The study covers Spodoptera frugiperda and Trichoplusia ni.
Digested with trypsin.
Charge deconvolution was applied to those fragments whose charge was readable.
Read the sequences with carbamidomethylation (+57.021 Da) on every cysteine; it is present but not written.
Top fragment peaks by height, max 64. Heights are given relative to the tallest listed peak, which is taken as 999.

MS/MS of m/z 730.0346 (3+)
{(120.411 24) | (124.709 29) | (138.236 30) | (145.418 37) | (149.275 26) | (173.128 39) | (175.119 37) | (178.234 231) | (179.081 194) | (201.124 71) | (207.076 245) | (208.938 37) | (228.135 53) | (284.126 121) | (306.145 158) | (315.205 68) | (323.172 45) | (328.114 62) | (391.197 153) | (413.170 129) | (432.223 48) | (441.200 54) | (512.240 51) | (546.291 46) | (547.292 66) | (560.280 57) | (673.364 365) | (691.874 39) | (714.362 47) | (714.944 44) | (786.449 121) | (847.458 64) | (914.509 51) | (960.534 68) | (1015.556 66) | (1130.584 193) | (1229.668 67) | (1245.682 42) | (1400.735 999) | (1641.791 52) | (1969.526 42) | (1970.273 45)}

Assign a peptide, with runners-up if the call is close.
[Carbamyl]-YVQLPADEVDTQLLQDAAR
Confidence: probable
Next best: n/a

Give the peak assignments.
y1 175.119
a1 179.081
b1 207.076
int PAD 284.126
b2 306.145
int PADE 413.170
y4 432.223
int PADEV 512.240
b4 547.292
y5 560.280
y6 673.364
y7 786.449
y8 914.509
y9 1015.556
y10 1130.584

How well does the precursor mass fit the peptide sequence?
m/z (calc) = 730.0342; error = +0.5 ppm.

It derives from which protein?
U6 snRNA-associated Sm-like protein LSm2 (LOC118280304, A0A2H1WFD9, Spodoptera frugiperda), residues 69 to 87 (other genes whose proteins hold it: 1).